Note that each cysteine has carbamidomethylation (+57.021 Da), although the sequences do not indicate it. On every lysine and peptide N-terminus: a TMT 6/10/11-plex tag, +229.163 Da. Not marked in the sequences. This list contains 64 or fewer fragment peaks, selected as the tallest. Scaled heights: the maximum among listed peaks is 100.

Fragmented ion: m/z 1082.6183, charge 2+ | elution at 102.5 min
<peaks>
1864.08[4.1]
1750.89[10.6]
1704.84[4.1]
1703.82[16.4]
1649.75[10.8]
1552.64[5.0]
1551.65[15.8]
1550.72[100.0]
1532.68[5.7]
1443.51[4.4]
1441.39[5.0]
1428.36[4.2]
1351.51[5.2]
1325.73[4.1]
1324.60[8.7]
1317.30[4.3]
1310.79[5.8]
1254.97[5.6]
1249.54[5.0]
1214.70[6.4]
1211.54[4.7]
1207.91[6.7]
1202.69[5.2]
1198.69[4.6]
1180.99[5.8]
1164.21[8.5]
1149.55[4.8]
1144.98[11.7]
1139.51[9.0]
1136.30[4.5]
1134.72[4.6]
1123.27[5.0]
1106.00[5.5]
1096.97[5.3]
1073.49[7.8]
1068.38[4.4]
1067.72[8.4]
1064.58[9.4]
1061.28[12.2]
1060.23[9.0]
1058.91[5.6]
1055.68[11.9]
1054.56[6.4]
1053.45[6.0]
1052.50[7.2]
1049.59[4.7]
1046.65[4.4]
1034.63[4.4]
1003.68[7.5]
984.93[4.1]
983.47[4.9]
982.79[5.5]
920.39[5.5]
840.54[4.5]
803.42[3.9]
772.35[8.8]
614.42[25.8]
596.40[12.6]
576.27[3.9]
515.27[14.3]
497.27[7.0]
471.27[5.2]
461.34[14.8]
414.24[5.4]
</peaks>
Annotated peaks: none
ID: not identified
Measured neutral mass: 2163.222 Da

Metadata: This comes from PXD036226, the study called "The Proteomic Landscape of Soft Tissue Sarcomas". The sample is from Homo sapiens. Sample conditions: material: formalin-fixed paraffin-embedded tumour tissue; clinical group: soft tissue sarcoma; mixed: 10 sarcoma patient samples plus pooled reference; fraction: high-pH fraction 05. The proteins were cleaved with trypsin. Note that the data were acquired on Orbitrap Fusion Lumos with CID fragmentation. Fragment tolerance: 0.5 m/z.